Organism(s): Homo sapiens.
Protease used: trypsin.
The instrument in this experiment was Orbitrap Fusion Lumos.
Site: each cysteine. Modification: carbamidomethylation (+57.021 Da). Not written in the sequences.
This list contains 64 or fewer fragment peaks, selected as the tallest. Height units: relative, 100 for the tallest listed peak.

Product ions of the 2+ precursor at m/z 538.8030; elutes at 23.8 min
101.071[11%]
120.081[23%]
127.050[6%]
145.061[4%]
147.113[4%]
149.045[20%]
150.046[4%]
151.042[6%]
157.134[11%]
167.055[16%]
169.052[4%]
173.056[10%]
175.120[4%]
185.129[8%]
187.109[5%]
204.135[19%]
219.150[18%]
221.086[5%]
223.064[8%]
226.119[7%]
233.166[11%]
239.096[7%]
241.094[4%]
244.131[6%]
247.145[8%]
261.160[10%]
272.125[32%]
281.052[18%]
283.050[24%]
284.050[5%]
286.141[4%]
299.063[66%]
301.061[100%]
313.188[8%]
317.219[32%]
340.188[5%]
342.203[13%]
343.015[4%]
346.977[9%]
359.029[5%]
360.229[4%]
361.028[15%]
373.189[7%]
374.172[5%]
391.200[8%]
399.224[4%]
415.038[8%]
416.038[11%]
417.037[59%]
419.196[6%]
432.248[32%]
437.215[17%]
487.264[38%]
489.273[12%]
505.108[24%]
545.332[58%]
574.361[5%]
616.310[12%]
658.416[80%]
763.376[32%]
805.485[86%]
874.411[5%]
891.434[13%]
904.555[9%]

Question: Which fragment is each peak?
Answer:
| m/z | ion |
|---|---|
| 147.113 | y(1) |
| 204.135 | y(2) |
| 317.219 | y(3) |
| 432.248 | y(4) |
| 545.332 | y(5) |
| 658.416 | y(6) |
| 805.485 | y(7) |
| 904.555 | y(8) |
| 173.056 | b(2) |
| 272.125 | b(3) |
| 419.196 | b(4) |
| 187.109 | y(2)-NH3 |
| 145.061 | a(2) |
| 244.131 | a(3) |
| 391.200 | a(4) |
| 286.141 | DLG internal |
| 342.203 | LLD internal |
| 360.229 | VFL internal |
| 399.224 | LDLG internal |
| 489.273 | FLLD internal |
| 120.081 | F immonium |

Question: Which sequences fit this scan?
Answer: GDVFLLDLGK (confidence 0.99)
Another precursor seems to contribute: LAQFEPSQR, 2+, precursor 538.28. Ions: y(1) 175.120, b(2) 185.129, b(3) 313.188, y(4) 487.264, y(5) 616.310, y(6) 763.376, y(7) 891.434